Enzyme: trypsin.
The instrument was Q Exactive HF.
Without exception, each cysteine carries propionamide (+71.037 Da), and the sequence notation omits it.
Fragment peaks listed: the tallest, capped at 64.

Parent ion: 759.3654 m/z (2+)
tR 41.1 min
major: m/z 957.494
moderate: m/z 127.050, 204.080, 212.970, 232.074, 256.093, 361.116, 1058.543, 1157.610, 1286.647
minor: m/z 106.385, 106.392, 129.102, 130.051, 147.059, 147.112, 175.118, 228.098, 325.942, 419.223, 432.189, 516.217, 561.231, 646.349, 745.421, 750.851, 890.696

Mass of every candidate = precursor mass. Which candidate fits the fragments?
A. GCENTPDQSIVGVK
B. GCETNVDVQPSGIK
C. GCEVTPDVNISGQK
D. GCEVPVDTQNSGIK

Choice C (GCEVTPDVNISGQK).

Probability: 99%
Peaks accounted for: y1-H2O at 129.102, y1 at 147.112, a2 at 204.080, b2 at 232.074, b3 at 361.116, y4 at 419.223, b5 at 561.231, y6 at 646.349, y7 at 745.421, p-NH3++ at 750.851, y9 at 957.494, y10 at 1058.543, y11 at 1157.610, y12 at 1286.647